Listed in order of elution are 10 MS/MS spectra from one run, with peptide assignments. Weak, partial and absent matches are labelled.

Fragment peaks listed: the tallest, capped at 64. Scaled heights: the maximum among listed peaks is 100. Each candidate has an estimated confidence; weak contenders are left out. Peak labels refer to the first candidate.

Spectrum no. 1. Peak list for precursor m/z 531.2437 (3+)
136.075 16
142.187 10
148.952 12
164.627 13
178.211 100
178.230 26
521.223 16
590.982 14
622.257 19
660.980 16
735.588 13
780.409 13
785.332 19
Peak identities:
ion	m/z
y4	521.22
y5	622.26
y6	785.33
imm(Y)	136.08
Top hit: K(gg)DSKYAYTGEC(cam)R (0.50); or KDSK(gg)YAYTGEC(cam)R (0.40)
The peaks do not settle the modification site.
From protein: DNA-directed RNA polymerase II subunit RPB2 (POLR2B, P30876)

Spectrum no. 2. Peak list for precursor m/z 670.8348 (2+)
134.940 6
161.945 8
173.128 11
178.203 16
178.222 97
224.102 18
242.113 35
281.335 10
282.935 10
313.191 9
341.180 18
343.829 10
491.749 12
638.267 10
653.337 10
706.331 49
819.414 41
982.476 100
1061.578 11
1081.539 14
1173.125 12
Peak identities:
ion	m/z
y4	706.33
y5	819.41
y6	982.48
y6++	491.75
y7	1081.54
b3-H2O	242.11
b4-H2O	341.18
Top hit: GTTVYLC(cam)EK(gg)R (0.90)
Mods: carbamidomethylation on C7 and a diglycine remnant of ubiquitin on K9; Bond coverage: 4 of 9; From protein: Exosome complex exonuclease RRP44 (DIS3, Q9Y2L1)

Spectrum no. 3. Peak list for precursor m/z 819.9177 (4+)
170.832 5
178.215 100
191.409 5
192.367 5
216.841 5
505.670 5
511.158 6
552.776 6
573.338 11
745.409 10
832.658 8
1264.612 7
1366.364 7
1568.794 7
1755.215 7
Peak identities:
ion	m/z
y4	573.34
y6	745.41
b14	1568.79
Top hit: VLQQKLEAIEDDSVKETDSSSASAATPSK(gg)K (0.50)

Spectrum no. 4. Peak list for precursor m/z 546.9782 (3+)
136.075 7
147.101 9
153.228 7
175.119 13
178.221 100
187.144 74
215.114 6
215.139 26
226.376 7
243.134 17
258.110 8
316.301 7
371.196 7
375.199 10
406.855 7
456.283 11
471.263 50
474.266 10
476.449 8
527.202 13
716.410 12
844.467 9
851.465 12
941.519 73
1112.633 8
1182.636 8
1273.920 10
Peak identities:
ion	m/z
y1	175.12
y3	375.20
y4	474.27
y5	716.41
y6	844.47
y7	941.52
y7++	471.26
b2	215.14
a2	187.14
internal IE	243.13
internal EAG	258.11
internal IEAG	371.20
Top hit: TLIEAGLPQK(gg)VAER (0.99)
Mods: a diglycine remnant of ubiquitin on K10; Bond coverage: 7 of 13; From protein: Heterogeneous nuclear ribonucleoprotein R (HNRNPR, O43390)

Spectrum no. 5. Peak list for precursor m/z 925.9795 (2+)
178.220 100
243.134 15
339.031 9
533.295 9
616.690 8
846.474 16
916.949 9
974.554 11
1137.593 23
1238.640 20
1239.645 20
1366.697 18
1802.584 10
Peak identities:
ion	m/z
y5	533.30
y7	846.47
y9	1137.59
y10	1238.64
y11	1366.70
b2	243.13
y10 iso1	1239.65
Top hit: LELEQTYQAK(gg)LDSAK (0.90)
Mods: a diglycine remnant of ubiquitin on K10; Bond coverage: 6 of 14; From protein: Lamin-B2 (LMNB2, Q03252)

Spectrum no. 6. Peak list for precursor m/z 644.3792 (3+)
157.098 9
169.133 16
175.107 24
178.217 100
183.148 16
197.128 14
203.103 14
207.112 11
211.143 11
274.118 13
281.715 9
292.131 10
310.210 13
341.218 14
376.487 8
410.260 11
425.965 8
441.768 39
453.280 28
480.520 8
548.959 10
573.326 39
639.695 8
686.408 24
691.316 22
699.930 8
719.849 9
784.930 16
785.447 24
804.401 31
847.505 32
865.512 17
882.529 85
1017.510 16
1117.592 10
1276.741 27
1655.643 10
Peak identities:
ion	m/z
y5	573.33
y6	686.41
y8	882.53
y8++	441.77
y12	1276.74
b2	203.10
a2	175.11
internal LPV	310.21
internal PLK(gg)	453.28
Top hit: TTPLK(gg)PSPLPVIPDTIK (0.90)
Mods: a diglycine remnant of ubiquitin on K5; Bond coverage: 5 of 16; From protein: E3 ubiquitin-protein ligase HUWE1 (HUWE1, Q7Z6Z7)

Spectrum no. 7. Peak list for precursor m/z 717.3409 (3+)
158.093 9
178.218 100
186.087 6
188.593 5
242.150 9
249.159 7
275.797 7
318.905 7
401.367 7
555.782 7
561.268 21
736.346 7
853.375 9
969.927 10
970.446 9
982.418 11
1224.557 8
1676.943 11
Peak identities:
ion	m/z
y5	561.27
y7	853.38
y8	982.42
y9	1224.56
b2	186.09
a2	158.09
Top hit: NAENAIEALK(gg)EYEPEMGK (0.90)
Mods: a diglycine remnant of ubiquitin on K10; Bond coverage: 5 of 17

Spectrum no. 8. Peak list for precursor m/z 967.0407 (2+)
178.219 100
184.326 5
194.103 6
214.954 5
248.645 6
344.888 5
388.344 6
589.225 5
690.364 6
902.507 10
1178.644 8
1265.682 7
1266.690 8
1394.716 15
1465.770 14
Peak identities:
ion	m/z
y5	690.36
y7	902.51
y9	1178.64
y10	1265.68
y11	1394.72
y12	1465.77
y10 iso1	1266.69
Top hit: ILQIAESYLIVSDK(gg)AR (0.90)
Mods: a diglycine remnant of ubiquitin on K14; Bond coverage: 6 of 15; From protein: Tubulin-specific chaperone D (TBCD, Q9BTW9)

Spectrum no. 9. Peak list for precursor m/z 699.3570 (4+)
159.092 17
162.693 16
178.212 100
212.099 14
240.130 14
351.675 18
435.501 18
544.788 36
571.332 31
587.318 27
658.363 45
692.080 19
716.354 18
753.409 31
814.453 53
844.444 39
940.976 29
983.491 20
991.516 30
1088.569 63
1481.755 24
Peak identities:
ion	m/z
y4	571.33
y5	658.36
y6	844.44
y7	991.52
y8	1088.57
y8++	544.79
b6	753.41
imm(W)	159.09
Top hit: QLLHNFPPDQLTSSGAPFWSGPK(gg)R (0.90)
Mods: a diglycine remnant of ubiquitin on K23; Bond coverage: 6 of 23; From protein: Ubiquitin-like modifier-activating enzyme 1 (UBA1, P22314)

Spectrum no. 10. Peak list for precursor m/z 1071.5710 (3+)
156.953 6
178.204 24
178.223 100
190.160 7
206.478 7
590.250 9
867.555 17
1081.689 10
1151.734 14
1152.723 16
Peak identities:
ion	m/z
y8	867.56
y11	1151.73
Top hit: LLESK(gg)EELDSLMTDETIANVPILILGNK (0.60)

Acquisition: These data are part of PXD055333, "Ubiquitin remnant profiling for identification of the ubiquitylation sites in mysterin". The biological material was derived from Homo sapiens. Conditions of this sample: strain: HEK293T; material: cells; genotype: mysterin RING finger and ATPase mutant (H4014N/K2426A/K2775A) overexpression; extract: K-ε-GG ubiquitin remnant peptide enrichment. Digestion: trypsin. Instrument: Orbitrap Fusion Lumos (fragmentation by HCD).